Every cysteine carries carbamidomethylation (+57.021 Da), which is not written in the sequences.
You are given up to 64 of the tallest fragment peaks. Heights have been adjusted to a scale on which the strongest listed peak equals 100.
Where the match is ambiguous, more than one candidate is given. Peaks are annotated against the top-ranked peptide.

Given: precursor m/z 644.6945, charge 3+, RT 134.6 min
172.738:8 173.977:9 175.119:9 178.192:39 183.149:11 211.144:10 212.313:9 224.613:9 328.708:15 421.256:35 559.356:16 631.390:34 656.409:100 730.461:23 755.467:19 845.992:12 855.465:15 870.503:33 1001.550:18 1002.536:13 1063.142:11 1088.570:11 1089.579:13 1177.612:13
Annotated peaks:
* 656.409 = y6
* 421.256 = b4
* 631.390 = b6
* 870.503 = y8
* 730.461 = b7
* 1001.550 = y9
* 559.356 = y5
* 328.708 = y6^2+
* 1177.612 = b11
* 1089.579 = y10 iso1
* 1088.570 = y10
* 183.149 = internal IP-CO
* 211.144 = internal IP
* 175.119 = y1
Top candidate: HGLIPLVNSMDVPGILTR
Posterior probability: 99%
Molecular formula: C86H146N24O24S; Bond coverage: 10 of 17; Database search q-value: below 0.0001; Protein: Glutamyl-tRNA(Gln) amidotransferase subunit A, mitochondrial (QRSL1, Q9H0R6); Residues: 218-235; Organism: Homo sapiens; Precursor neutral mass: 1931.062 Da; Residues the ladder does not order: H1-I4, P5-L6, G14-T17

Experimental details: Sample organism: Homo sapiens. Experimental condition: material: retinal pigment epithelium, organelle-enriched fraction; clinical group: early AMD (Minnesota Grading System stage 2). enzyme=trypsin. MS used: Orbitrap Fusion Lumos.